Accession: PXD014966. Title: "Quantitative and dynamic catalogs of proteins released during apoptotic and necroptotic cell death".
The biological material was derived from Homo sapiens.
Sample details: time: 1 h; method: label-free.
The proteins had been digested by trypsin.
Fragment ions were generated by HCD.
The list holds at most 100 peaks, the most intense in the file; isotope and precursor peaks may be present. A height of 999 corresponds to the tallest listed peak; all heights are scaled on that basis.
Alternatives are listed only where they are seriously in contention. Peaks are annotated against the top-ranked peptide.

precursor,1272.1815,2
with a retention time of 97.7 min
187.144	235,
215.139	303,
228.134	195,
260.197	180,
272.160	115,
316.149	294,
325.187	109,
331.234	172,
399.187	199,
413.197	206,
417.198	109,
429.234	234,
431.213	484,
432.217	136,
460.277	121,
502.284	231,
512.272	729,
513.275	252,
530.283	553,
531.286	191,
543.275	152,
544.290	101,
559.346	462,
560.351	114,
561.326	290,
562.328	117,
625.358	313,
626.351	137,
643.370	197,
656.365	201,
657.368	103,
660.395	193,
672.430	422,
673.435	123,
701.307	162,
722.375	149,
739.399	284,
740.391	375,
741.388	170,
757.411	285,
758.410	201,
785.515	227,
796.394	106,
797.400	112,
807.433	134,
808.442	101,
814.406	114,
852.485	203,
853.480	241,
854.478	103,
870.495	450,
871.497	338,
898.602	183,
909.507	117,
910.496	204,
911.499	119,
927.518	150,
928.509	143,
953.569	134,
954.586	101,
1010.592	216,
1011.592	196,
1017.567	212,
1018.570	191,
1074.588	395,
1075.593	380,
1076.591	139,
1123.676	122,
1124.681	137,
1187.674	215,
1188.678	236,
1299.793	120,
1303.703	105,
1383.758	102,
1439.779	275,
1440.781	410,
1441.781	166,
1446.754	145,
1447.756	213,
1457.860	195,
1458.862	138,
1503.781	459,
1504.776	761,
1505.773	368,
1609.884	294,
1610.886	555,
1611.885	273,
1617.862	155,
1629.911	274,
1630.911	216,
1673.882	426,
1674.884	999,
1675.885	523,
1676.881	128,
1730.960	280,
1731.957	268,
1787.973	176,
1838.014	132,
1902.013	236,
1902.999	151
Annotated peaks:
- y2, 260.197
- y3, 331.234
- y4, 460.277
- y5, 561.326
- y6, 660.395
- y7, 807.433
- y9, 1017.567
- y10, 1074.588
- y11, 1187.674
- y14, 1446.754
- y15, 1503.781
- y17, 1673.882
- b2, 215.139
- b4, 431.213
- b5, 530.283
- b6, 643.370
- b7, 757.411
- b8, 870.495
- b9, 927.518
- y9-CH4SO, 953.569
- y10-CH4SO, 1010.592
- y11-CH4SO, 1123.676
- y15-CH4SO, 1439.779
- y17-CH4SO, 1609.884
- b5-H2O, 512.272
- b6-H2O, 625.358
- b7-H2O, 739.399
- b7-NH3, 740.391
- b8-H2O, 852.485
- b9-H2O, 909.507
- b9-NH3, 910.496
- a2, 187.144
- a5, 502.284
- internal IN, 228.134
- internal TDV, 316.149
- internal ITDV, 429.234
- b4 iso1, 432.217
- b5-H2O iso1, 513.275
- b5 iso1, 531.286
- y5 iso1, 562.328
- b7-NH3 iso1, 741.388
- b7 iso1, 758.410
- y7 iso1, 808.442
- b8 iso1, 871.497
- b9-NH3 iso1, 911.499
- y10-CH4SO iso1, 1011.592
- y9 iso1, 1018.570
- y10 iso1, 1075.593
- y10 iso2, 1076.591
- y11-CH4SO iso1, 1124.681
- y11 iso1, 1188.678
- y15-CH4SO iso1, 1440.781
- y15-CH4SO iso2, 1441.781
- y14 iso1, 1447.756
- y15 iso1, 1504.776
- y15 iso2, 1505.773
- y17-CH4SO iso1, 1610.886
- y17-CH4SO iso2, 1611.885
Candidates:
  TITDVINIGIGGSDLGPLM(+15.99)VTEALK (confident, 99%)
PTMs: oxidation on M19
Calculated mass: 2542.3564 Da
Share of listed intensity explained: 65%
Cleavages seen: 18 of 24
Neutral mass: 2542.348 Da